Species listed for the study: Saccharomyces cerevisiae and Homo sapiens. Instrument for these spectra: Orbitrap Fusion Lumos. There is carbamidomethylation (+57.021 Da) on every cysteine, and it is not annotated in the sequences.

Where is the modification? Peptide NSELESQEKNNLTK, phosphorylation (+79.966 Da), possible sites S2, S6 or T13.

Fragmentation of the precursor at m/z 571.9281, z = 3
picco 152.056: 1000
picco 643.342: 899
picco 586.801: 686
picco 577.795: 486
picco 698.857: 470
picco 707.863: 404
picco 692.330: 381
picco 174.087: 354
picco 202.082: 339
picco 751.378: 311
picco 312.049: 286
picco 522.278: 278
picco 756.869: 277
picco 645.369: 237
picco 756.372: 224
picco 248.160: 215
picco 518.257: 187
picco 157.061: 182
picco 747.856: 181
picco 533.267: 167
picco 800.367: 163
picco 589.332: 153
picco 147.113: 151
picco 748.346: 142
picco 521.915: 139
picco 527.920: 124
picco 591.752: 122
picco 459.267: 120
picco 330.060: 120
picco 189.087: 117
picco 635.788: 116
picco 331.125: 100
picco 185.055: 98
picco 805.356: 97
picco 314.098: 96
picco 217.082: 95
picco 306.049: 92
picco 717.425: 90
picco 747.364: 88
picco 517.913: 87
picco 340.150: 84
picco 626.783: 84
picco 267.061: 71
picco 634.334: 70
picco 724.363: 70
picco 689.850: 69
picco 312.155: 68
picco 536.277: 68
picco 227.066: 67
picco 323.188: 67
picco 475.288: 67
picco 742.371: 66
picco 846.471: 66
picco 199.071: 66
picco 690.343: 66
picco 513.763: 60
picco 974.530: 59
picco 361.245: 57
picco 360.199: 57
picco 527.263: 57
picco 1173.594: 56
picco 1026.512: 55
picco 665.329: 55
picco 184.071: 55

A modification at S6 accounts for b2 at 202.082, y10^2 at 635.788 and y11^2 at 692.330, whereas one at S2 does not. The evidence from y2 at 248.160, y5 at 589.332 and y6 at 717.425 fits S6 and not T13. The residue carrying it is S6: NSELES[+79.9663]QEKNNLTK.

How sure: 99%
Fragment ions: 147.113 y1; 248.160 y2; 361.245 y3; 475.288 y4; 589.332 y5; 717.425 y6; 846.471 y7; 974.530 y8; 635.788 y10^2; 692.330 y11^2; 800.367 y13^2; 202.082 b2; 331.125 b3; 522.278 y9-H3PO4^2; 586.801 y10-H3PO4^2; 626.783 y10-H2O^2; 643.342 y11-H3PO4^2; 707.863 y12-H3PO4^2; 751.378 y13-H3PO4^2; 184.071 b2-H2O; 185.055 b2-NH3; 314.098 b3-NH3; 174.087 a2; 189.087 internal-SE-CO; 199.071 internal-SE-H2O; 217.082 internal-SE